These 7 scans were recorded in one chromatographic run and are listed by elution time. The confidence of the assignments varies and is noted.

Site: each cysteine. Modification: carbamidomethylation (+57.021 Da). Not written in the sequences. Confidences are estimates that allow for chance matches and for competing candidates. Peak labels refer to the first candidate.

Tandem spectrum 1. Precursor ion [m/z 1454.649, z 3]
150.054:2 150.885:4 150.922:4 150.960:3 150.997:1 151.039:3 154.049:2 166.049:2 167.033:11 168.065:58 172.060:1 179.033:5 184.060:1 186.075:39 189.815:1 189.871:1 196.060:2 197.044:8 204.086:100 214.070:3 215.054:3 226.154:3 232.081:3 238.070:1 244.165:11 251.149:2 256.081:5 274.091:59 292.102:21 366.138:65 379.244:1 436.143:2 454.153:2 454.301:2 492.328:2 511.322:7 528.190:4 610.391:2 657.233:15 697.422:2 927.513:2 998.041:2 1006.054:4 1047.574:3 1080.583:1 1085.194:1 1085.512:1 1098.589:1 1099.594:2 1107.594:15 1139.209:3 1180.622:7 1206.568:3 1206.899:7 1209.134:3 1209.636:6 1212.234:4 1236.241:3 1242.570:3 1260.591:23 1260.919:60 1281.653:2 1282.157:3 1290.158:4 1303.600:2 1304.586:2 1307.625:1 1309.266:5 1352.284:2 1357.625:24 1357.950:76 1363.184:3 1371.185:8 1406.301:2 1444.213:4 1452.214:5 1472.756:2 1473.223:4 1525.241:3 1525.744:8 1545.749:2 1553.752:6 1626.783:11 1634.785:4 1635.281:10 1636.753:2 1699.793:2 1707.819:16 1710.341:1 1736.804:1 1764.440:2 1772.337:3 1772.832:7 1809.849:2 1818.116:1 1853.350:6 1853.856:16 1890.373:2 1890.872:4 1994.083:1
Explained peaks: 168.065 HexNAc-2H2O oxonium, 186.075 HexNAc-H2O oxonium, 204.086 HexNAc oxonium, 226.154 y2-H2O, 244.165 y2, 251.149 internal LH, 274.091 NeuAc-H2O oxonium, 292.102 NeuAc oxonium, 366.138 HexHexNAc oxonium, 379.244 b3, 454.301 y4, 492.328 b4, 511.322 y5, 528.190 Hex2HexNAc oxonium, 610.391 y6, 657.233 HexHexNAcNeuAc oxonium, 697.422 y7, 927.513 y9, 1006.054 Y0++, 1107.594 Y1++, 1180.622 Y1+Fuc++, 1209.134 Y2++, 1209.636 Y2++ isotope, 1282.157 Y2+Fuc++, 1290.158 Y3++, 1371.185 Y4++, 1452.214 Y5++
Likeliest peptide: KLHINHNN[+2350.8304]LTESVGPLPK
Confidence: 90%
Explained intensity: 51%

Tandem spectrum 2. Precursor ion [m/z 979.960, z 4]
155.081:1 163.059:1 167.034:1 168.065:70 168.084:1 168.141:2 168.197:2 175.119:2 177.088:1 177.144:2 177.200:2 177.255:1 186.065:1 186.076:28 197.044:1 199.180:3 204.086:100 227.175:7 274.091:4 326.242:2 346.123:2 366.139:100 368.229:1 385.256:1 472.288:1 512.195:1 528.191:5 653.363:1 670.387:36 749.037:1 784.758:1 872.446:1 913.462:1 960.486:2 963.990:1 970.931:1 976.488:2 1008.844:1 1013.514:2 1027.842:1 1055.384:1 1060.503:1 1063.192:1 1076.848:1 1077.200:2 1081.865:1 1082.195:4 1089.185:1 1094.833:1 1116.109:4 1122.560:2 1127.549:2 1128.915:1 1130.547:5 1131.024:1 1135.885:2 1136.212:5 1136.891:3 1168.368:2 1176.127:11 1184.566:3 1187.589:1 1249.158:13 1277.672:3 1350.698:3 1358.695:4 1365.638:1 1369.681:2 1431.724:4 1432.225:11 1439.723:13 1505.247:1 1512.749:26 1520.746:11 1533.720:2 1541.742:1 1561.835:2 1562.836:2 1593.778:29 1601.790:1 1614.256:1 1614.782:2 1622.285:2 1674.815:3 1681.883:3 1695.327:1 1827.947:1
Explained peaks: 168.065 HexNAc-2H2O oxonium, 175.119 y1, 186.076 HexNAc-H2O oxonium, 199.180 a2, 204.086 HexNAc oxonium, 227.175 b2, 326.242 b3, 366.139 HexHexNAc oxonium, 368.229 y3-NH3, 385.256 y3, 472.288 y4, 512.195 HexHexNAcFuc oxonium, 528.191 Hex2HexNAc oxonium, 653.363 y6-NH3, 670.387 y6, 872.446 y8, 1176.127 Y1++, 1249.158 Y1+Fuc++, 1277.672 Y2++, 1350.698 Y2+Fuc++, 1358.695 Y3++, 1439.723 Y4++, 1520.746 Y5++
Likeliest peptide: IIVPLNNREN[+1768.6395]ISDPTSPLR
Confidence: 90%
Explained intensity: 70%

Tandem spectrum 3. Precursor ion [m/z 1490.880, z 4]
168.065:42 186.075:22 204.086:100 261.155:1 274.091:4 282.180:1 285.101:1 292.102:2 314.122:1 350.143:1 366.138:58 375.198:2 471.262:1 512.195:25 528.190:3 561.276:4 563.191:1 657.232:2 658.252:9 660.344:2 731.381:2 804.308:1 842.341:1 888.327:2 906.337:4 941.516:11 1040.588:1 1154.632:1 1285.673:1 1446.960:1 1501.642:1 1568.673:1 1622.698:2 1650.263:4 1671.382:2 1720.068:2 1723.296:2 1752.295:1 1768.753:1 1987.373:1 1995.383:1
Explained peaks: 168.065 HexNAc-2H2O oxonium, 186.075 HexNAc-H2O oxonium, 204.086 HexNAc oxonium, 261.155 y3, 282.180 internal PIA, 285.101 b2, 366.138 HexHexNAc oxonium, 375.198 y4, 471.262 y9++, 512.195 HexHexNAcFuc oxonium, 528.190 Hex2HexNAc oxonium, 561.276 y5, 563.191 b4, 660.344 y6, 731.381 y7, 842.341 b7-CH4SO, 888.327 b7-H2O, 906.337 b7, 941.516 y9, 1040.588 y10, 1154.632 y11, 1285.673 y12, 1650.263 Y1++, 1723.296 Y1+Fuc++
Likeliest peptide: M[+15.9949]HYDQSQPPYYNVTAMNVPIAVWNGGK plus an N-glycan near 2864 Da; its composition is open
Confidence: 90%

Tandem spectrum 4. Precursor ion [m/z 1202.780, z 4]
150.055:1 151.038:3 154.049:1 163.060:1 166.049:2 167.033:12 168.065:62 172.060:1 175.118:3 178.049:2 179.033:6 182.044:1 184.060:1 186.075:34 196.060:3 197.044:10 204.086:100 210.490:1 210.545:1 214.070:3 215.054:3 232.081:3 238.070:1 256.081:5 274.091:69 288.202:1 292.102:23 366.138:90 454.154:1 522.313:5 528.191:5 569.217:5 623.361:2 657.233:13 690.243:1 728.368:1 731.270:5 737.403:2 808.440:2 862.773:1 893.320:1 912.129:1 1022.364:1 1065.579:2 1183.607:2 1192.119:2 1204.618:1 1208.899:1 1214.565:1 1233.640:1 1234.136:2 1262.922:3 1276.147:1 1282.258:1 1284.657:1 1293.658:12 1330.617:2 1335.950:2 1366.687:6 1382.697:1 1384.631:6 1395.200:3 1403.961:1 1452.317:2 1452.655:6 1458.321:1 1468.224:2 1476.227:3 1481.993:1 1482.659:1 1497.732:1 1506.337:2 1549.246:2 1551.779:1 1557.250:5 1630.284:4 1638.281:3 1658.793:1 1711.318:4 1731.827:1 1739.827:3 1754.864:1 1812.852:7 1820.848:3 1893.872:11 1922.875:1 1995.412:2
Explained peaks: 168.065 HexNAc-2H2O oxonium, 175.118 y1, 186.075 HexNAc-H2O oxonium, 204.086 HexNAc oxonium, 274.091 NeuAc-H2O oxonium, 288.202 y2, 292.102 NeuAc oxonium, 366.138 HexHexNAc oxonium, 522.313 y4, 528.191 Hex2HexNAc oxonium, 623.361 y5, 657.233 HexHexNAcNeuAc oxonium, 737.403 y6, 808.440 y7, 862.773 Y1+++, 1065.579 y10, 1192.119 Y0++, 1204.618 b12, 1293.658 Y1++, 1366.687 Y1+Fuc++, 1395.200 Y2++, 1468.224 Y2+Fuc++, 1476.227 Y3++, 1551.779 y15, 1557.250 Y4++, 1638.281 Y5++
Likeliest peptide: LGLSFNSISAVDN[+2424.8671]GSLANTPHLR
Confidence: 90%
Explained intensity: 73%

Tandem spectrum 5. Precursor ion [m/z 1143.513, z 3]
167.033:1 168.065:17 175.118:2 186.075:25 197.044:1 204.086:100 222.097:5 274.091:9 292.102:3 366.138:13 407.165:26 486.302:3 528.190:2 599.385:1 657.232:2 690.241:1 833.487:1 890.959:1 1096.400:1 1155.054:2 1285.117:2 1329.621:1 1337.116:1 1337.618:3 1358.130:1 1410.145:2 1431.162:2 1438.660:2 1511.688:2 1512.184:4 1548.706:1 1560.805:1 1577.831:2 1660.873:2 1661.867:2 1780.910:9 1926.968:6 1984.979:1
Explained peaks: 168.065 HexNAc-2H2O oxonium, 175.118 y1, 186.075 HexNAc-H2O oxonium, 204.086 HexNAc oxonium, 366.138 HexHexNAc oxonium, 486.302 y4, 528.190 Hex2HexNAc oxonium, 599.385 y5, 833.487 y7, 890.959 Y1++, 1577.831 Y0, 1780.910 Y1, 1926.968 Y1+Fuc
Likeliest peptide: MIENGSLSFLPTLR with an N-glycan of about 1851 Da, composition not settled
Confidence: 90%

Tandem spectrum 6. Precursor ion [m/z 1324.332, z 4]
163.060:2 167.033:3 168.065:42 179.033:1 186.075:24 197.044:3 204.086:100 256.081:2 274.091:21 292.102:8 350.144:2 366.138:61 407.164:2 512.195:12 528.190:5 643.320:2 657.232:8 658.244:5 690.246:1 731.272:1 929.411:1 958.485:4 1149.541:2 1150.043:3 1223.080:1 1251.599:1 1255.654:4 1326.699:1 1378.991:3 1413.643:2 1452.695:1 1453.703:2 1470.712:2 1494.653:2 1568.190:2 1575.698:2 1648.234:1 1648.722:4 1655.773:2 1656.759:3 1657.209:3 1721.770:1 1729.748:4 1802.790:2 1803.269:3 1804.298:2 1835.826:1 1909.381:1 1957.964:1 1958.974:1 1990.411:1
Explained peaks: none made
Likeliest peptide: unidentified

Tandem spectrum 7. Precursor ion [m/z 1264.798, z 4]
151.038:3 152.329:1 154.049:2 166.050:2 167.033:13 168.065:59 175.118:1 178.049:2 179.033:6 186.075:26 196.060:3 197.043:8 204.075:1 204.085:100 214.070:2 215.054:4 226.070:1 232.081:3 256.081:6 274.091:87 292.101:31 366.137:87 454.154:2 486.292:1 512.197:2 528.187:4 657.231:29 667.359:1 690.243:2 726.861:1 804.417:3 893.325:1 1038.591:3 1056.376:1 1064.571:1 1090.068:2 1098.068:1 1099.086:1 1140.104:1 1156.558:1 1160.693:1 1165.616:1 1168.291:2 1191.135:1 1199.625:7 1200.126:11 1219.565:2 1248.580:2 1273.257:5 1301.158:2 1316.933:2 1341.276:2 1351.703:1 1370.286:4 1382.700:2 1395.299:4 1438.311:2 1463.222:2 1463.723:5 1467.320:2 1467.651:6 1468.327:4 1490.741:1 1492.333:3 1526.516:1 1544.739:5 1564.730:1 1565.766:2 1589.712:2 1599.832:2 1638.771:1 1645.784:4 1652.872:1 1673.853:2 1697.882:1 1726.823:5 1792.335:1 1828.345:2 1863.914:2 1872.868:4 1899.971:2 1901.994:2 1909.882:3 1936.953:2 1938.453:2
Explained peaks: 168.065 HexNAc-2H2O oxonium, 175.118 y1, 186.075 HexNAc-H2O oxonium, 204.085 HexNAc oxonium, 274.091 NeuAc-H2O oxonium, 292.101 NeuAc oxonium, 366.137 HexHexNAc oxonium, 528.187 Hex2HexNAc oxonium, 657.231 HexHexNAcNeuAc oxonium, 667.359 y5, 804.417 y6, 1064.571 y8, 1165.616 y9, 1199.625 Y1++, 1200.126 Y1++ isotope, 1301.158 Y2++, 1463.222 Y4++, 1463.723 Y4++ isotope
Likeliest peptide: LGSFEGLVNLTFIHLQHNR, glycosylated (about 2861 Da of glycan, composition uncertain)
Confidence: 90%

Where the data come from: Protein cleavage by trypsin. Dissociation method: HCD.